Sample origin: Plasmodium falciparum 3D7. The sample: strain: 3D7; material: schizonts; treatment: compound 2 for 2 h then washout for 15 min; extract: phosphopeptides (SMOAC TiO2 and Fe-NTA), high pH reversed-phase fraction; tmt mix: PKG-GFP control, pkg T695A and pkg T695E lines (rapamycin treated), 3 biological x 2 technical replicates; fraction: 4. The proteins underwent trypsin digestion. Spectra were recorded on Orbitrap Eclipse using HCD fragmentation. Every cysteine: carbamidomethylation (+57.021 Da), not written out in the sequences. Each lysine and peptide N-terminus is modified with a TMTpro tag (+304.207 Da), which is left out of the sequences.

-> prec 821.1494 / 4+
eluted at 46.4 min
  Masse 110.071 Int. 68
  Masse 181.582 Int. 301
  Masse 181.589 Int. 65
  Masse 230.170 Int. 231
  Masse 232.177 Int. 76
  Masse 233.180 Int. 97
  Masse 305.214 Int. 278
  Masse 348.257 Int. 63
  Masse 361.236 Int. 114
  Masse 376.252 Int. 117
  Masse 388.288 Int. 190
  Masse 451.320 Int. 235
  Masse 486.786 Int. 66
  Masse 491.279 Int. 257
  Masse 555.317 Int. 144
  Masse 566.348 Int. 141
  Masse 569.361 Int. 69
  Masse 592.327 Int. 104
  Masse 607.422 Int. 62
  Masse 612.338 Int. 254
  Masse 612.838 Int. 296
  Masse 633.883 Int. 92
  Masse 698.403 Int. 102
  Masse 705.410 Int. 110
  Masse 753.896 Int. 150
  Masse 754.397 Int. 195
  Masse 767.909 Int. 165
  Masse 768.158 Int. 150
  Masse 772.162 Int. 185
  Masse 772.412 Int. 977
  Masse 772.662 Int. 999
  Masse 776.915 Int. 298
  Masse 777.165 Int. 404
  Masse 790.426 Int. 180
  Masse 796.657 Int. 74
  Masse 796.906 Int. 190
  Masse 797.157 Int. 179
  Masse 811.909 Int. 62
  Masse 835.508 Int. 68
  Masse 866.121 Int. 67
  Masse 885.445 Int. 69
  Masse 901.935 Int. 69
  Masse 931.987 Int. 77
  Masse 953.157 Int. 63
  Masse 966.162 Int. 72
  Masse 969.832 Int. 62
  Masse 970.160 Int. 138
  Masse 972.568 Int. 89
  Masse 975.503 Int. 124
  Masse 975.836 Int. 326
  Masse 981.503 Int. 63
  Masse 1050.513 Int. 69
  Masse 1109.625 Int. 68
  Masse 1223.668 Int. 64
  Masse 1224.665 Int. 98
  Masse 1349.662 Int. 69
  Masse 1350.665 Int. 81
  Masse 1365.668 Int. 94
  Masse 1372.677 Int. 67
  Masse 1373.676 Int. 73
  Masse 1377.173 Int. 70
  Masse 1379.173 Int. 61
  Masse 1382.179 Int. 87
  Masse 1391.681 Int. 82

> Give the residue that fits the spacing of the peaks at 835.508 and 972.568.
A residue mass of 137.059, that of histidine (H), matches the observed gap of 137.060.

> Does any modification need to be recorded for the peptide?
Reportable modification: yes; phosphorylation on S8 and phosphorylation on S11.

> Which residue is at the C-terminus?
Lysine, i.e. K.

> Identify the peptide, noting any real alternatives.
ADTLKEES(+79.97)DVS(+79.97)DNHHNNRK
Assignment confidence: secure, 99%

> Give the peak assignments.
imm(H) at 110.071; intact tag at 305.214; a1 at 348.257; y3++ at 361.236; b1 at 376.252; y1 at 451.320; y5++ at 486.786; b2 at 491.279; y6++ at 555.317; b5++ at 569.361; b3 at 592.327; y2 at 607.422; y7++ at 612.338; y7++ 13C at 612.838; b6++ at 633.883; b7++ at 698.403; b4 at 705.410; y10-H3PO4++ at 753.896; y10-H3PO4++ 13C at 754.397; b9-H3PO4++ at 790.426; p-H3PO4++++ at 796.657; p-H3PO4++++ 13C at 796.906; p-H3PO4++++ 13C2 at 797.157; y4 at 835.508; y5 at 972.568; y6 at 1109.625; y7 at 1223.668

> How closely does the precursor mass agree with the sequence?
The error is -0.4 ppm relative to the theoretical m/z of 821.1497.

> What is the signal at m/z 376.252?
The peak at m/z 376.252 comes from b1, that is, the first residue (A), charge 1+.

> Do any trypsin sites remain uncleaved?
2 (after K5 and R18).